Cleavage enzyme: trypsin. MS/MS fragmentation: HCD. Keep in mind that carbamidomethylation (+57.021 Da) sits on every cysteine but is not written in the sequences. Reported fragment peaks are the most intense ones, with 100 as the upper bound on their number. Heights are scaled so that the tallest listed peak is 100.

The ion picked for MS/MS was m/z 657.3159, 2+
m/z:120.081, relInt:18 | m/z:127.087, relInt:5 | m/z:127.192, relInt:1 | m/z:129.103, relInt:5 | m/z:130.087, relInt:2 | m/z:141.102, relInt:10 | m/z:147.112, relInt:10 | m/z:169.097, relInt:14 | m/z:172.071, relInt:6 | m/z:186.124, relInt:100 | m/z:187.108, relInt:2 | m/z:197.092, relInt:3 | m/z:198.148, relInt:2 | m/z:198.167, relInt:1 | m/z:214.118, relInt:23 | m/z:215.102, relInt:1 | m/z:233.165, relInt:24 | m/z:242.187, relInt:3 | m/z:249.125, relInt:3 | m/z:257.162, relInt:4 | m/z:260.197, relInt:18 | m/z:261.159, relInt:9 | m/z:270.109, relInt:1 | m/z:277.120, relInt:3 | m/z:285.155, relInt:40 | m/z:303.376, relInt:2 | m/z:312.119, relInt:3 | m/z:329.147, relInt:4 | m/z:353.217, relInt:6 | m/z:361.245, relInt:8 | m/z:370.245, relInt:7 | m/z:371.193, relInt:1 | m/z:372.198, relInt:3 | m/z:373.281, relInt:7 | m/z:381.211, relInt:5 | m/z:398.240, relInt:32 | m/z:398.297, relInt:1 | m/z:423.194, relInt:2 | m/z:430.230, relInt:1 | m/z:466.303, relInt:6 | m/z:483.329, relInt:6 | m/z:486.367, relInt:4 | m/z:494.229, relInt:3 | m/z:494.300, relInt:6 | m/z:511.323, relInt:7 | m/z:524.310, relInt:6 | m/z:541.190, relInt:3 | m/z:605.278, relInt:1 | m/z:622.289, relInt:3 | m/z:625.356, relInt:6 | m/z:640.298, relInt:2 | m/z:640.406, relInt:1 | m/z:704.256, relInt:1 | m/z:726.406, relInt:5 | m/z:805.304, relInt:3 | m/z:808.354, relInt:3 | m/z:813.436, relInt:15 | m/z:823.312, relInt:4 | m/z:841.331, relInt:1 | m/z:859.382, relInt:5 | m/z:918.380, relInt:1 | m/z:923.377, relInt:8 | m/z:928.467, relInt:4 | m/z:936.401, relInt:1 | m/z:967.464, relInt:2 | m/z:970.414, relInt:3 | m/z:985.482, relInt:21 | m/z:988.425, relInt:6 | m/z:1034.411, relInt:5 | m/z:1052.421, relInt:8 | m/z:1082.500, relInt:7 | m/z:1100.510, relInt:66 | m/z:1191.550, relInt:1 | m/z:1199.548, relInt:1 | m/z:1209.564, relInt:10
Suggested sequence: NVDGDSTTYTIK (0.99)
Calculated monoisotopic mass: 1312.6147 Da
Matched intensity: 50%
Backbone bonds with an ion: 10 of 11
Neutral mass: 1312.617 Da
Peaks accounted for: 129.103 [y1-H2O], 130.087 [y1-NH3], 147.112 [y1], 186.124 [a2], 187.108 [int VD-CO], 197.092 [b2-NH3], 214.118 [b2], 215.102 [int VD], 242.187 [y2-H2O], 260.197 [y2], 312.119 [b3-NH3], 329.147 [b3], 361.245 [y3], 524.310 [y4], 625.356 [y5], 726.406 [y6], 813.436 [y7], 928.467 [y8], 967.464 [y9-H2O], 985.482 [y9], 1082.500 [y10-H2O], 1100.510 [y10]